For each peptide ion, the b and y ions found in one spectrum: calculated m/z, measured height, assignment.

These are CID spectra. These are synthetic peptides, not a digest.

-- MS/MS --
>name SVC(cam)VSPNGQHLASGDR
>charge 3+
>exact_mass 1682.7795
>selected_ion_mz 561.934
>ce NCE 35
# Product m/z	INTENSITY	annotation
175.119	12	y1
187.108	50	b2
253.122	1	y5 2+
290.146	2	y2
347.138	144	b3
347.167	144	y3
378.193	6	y7 2+
434.199	22	y4
442.223	11	y8 2+
446.207	79	b4
470.733	11	y9 2+
505.237	68	y5
527.755	17	y10 2+
533.239	78	b5
576.281	245	y11 2+
590.282	10	b11 2+
618.321	11	y6
619.797	472	y12 2+
625.801	8	b12 2+
630.292	5	b6
669.317	548	b13 2+
669.331	548	y13 2+
697.828	5	b14 2+
744.334	7	b7
749.347	999	y14 2+
755.341	15	b15 2+
755.379	15	y7
801.356	3	b8
883.438	1	y8
929.415	3	b9
940.460	1	y9
1151.555	3	y11
1179.557	1	b11
1238.587	1	y12

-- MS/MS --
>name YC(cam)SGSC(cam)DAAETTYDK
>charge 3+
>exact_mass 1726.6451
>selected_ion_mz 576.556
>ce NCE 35
# Product m/z	INTENSITY	annotation
213.105	50	y3 2+
262.140	58	y2
314.153	59	y5 2+
324.101	85	b2
378.674	84	y6 2+
411.133	41	b3
414.193	131	y7 2+
425.203	157	y3
449.711	84	y8 2+
468.155	66	b4
507.225	96	y9 2+
526.251	224	y4
555.187	999	b5
627.298	735	y5
630.756	20	y11 2+
659.267	23	y12 2+
702.783	76	y13 2+
715.217	118	b6
756.341	865	y6
782.798	195	y14 2+
827.378	720	y7
830.244	124	b7
898.415	161	y8
901.281	132	b8
972.319	43	b9
1013.442	54	y9
1202.409	8	b11

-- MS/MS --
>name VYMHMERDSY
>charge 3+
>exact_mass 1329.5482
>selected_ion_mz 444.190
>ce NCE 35
# Product m/z	INTENSITY	annotation
182.081	158	y1
263.139	248	b2
266.123	10	b4 2+
269.113	51	y2
331.643	12	b5 2+
335.146	1	y5 2+
384.140	15	y3
396.164	6	b6 2+
400.666	48	y6 2+
469.195	101	y7 2+
474.215	4	b7 2+
531.238	24	b4
531.728	24	b8 2+
534.716	999	y8 2+
540.241	11	y4
575.244	63	b9 2+
616.247	759	y9 2+
662.279	1	b5
669.284	19	y5
791.321	2	b6
800.324	50	y6
937.383	8	y7
1068.424	1	y8
1149.482	1	b9

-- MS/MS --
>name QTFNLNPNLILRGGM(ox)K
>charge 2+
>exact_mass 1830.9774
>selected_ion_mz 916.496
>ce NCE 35
# Product m/z	INTENSITY	annotation
294.148	15	y2
351.170	8	y3
377.182	39	b3
408.191	65	y4
452.276	19	y8 2+
491.225	171	b4
509.297	26	y9 2+
557.824	43	y10 2+
564.292	141	y5
604.309	71	b5
614.845	121	y11 2+
671.387	51	y12 2+
677.376	240	y6
718.352	169	b6
728.409	227	y13 2+
741.415	26	b13 2+
769.926	456	b14 2+
790.460	166	y7
801.943	328	y14 2+
815.405	149	b7
843.443	330	b15 2+
852.467	420	y15 2+
903.544	24	y8
929.448	9	b8
1017.587	46	y9
1042.532	58	b9
1114.640	999	y10
1155.616	73	b10
1228.683	465	y11
1268.700	55	b11
1341.767	107	y12
1424.801	61	b12
1455.810	86	y13
1481.822	25	b13
1538.844	37	b14
1602.878	21	y14
1685.879	40	b15
1703.926	21	y15